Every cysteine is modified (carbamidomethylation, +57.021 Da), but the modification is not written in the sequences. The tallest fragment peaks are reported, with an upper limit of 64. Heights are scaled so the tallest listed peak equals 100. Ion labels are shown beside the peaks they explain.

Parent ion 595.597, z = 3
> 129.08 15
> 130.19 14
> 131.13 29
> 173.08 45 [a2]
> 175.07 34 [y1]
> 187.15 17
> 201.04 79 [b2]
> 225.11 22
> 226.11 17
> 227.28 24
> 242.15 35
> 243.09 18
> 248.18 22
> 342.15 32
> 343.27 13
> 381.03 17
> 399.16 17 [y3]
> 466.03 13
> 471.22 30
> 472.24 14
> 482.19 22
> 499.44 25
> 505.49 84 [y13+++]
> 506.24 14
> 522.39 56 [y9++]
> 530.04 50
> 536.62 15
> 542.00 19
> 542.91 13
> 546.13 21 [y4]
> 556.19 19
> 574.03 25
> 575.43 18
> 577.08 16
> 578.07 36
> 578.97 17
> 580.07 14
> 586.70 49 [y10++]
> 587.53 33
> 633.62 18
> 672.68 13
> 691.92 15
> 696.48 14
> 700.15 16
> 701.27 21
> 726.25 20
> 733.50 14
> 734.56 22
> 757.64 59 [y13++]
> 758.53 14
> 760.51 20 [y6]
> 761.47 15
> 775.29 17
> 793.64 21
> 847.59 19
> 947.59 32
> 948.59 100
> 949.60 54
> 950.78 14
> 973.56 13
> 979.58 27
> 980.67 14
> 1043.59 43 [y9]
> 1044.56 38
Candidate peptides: {"AEAPEDEPGETLM(ox)SHR": "99%"}
PTMs: oxidation on M13
Intensity explained: 30%
Cleavages seen: 8 of 15
Organism: Toxoplasma gondii
Measured neutral mass: 1783.769 Da
Residues the ladder does not order: A1-E2, P4-D6, P8-E10, T11-L12, S14-H15

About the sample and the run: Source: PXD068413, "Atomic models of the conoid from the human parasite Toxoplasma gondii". Sample source (organism): Toxoplasma gondii. The proteins were cleaved with trypsin. MS/MS acquired on Orbitrap Eclipse. Low-resolution MS/MS; allow 0.5 m/z on fragment masses.